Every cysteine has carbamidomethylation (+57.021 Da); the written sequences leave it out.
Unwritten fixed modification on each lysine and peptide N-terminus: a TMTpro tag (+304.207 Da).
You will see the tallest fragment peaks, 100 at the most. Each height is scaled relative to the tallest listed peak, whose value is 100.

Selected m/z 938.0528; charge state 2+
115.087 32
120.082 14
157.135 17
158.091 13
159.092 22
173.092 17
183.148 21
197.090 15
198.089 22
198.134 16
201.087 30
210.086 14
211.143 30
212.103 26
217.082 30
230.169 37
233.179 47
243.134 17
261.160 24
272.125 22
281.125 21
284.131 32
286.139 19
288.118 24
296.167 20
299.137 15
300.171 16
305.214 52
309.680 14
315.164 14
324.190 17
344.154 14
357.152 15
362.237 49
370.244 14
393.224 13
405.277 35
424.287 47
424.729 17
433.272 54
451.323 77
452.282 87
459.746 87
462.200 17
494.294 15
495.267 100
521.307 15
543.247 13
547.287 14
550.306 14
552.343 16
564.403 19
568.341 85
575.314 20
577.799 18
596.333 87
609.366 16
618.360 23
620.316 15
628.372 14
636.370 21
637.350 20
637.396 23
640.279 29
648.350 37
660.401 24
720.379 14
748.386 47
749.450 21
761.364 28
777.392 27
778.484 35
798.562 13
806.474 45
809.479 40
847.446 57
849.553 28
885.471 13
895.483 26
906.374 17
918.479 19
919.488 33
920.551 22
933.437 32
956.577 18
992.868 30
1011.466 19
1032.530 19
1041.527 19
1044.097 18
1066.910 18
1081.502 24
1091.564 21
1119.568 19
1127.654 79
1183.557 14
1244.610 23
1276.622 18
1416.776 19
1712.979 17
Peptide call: GAYPIIFTAWK [secure]
Molecular formula: C80[13C]14H141N15[15N]4O20; Calculated monoisotopic mass: 1874.0951 Da; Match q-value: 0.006; Protein: Armadillo repeat-containing protein 6 (ARMC6, Q6NXE6); Species: Homo sapiens; Measured neutral mass: 1874.091 Da
Labelled peaks:
m/z 451.323: y1
m/z 637.396: y2
m/z 809.479: y4
m/z 362.237: b1
m/z 433.272: b2
m/z 596.333: b3
m/z 806.474: b5
m/z 405.277: a2
m/z 568.341: a3
m/z 120.082: immonium F
m/z 159.092: immonium W
m/z 305.214: whole tag

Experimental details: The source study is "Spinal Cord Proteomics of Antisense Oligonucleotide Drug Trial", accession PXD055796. The sample material stems from Homo sapiens. Recorded for this sample: run type: fraction series; material: spinal cord tissue; extract: high-pH reversed-phase peptide fraction; fraction: 49. Proteolytic enzyme: trypsin. Fragmentation by HCD; spectra measured on Orbitrap Astral.